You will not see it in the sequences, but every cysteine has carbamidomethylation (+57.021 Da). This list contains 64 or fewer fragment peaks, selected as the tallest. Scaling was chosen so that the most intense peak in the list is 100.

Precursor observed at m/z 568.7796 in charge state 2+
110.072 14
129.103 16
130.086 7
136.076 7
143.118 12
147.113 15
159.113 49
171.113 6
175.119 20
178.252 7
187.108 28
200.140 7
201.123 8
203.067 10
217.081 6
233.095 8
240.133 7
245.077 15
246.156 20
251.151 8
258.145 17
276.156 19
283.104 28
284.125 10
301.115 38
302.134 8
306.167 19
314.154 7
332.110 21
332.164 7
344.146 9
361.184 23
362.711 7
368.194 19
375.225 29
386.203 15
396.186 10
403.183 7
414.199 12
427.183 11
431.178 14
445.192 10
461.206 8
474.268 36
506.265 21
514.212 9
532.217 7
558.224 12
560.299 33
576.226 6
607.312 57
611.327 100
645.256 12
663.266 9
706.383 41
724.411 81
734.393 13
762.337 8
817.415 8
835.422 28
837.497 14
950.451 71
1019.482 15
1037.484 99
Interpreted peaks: 147.11 = y(1) +K; 276.16 = y(2) +E; 375.23 = y(3) +V; 506.27 = y(4) +M; 607.31 = y(5) +T; 706.38 = y(6) +V; 835.42 = y(7) +E; 950.45 = y(8) +D; 1037.48 = y(9) +S; 187.11 = b(2) +VS; 302.13 = b(3) +D; 431.18 = b(4) +E; 762.34 = b(7) +VTM; 129.10 = y(1)-H2O; 130.09 = y(1)-NH3; 258.15 = y(2)-H2O; 817.42 = y(7)-H2O; 1019.48 = y(9)-H2O; 284.13 = b(3)-H2O; 159.11 = a(2); 403.18 = a(4); 201.12 = internal-VT; 203.07 = internal-SD; 217.08 = internal-DE-CO; 233.10 = internal-TM; 245.08 = internal-DE; 314.15 = internal-VTM-H2O; 332.11 = internal-SDE; 332.16 = internal-VTM; 344.15 = internal-DEV; 445.19 = internal-DEVT; 461.21 = internal-EVTM
Likeliest peptide: VSDEVTMVEK
Estimated probability: 0.99
Error: +1.4 ppm | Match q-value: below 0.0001 | Precursor neutral mass: 1135.545 Da | Residues whose order the peaks leave open: none

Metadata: The sample comes from Moorella thermoacetica ATCC 39073. The sample: strain: ATCC 39073. Digestion: trypsin. Spectra from Orbitrap Fusion Lumos, fragmentation method HCD.